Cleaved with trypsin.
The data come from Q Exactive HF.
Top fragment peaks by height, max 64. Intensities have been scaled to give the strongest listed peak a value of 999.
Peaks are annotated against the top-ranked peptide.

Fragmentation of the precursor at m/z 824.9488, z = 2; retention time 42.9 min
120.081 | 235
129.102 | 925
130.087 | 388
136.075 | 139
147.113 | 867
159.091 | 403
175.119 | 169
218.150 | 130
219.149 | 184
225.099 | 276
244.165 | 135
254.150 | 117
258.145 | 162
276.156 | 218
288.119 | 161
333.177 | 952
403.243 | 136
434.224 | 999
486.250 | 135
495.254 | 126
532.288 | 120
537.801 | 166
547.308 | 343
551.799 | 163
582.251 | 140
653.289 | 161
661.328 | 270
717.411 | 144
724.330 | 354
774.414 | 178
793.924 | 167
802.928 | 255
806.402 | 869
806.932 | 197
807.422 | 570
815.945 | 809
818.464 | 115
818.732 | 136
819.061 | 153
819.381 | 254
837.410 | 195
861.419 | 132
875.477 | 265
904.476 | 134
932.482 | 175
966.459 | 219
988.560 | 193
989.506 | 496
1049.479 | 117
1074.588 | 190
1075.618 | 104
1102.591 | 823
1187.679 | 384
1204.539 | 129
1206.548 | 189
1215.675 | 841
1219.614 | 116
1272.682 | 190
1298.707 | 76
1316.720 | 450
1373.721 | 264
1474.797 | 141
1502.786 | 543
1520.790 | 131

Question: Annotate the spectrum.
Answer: y_1 = 147.113; y_2 = 276.156; y_3 = 333.177; y_4 = 434.224; y_5 = 547.308; y_7 = 717.411; y_8 = 818.464; y_9 = 875.477; y_10 = 988.560; b_3 = 403.243; b_4 = 532.288; b_5 = 661.328; b_6 = 774.414; b_8 = 932.482; b_9 = 989.506; b_9^2 = 495.254; b_10 = 1102.591; b_10^2 = 551.799; b_11 = 1215.675; b_12 = 1316.720; b_13 = 1373.721; b_14 = 1502.786; y_1-H2O = 129.102; y_1-NH3 = 130.087; y_2-H2O = 258.145; b_9-H2O^2 = 486.250; b_12-H2O = 1298.707; a_2 = 219.149; a_10 = 1074.588; a_11 = 1187.679; a_14 = 1474.797; p-H2O^2 = 815.945; int. TGE = 288.119; Imm-F = 120.081

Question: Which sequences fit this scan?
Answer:
1. FVREELGTGLLTGEK, near certain, 99%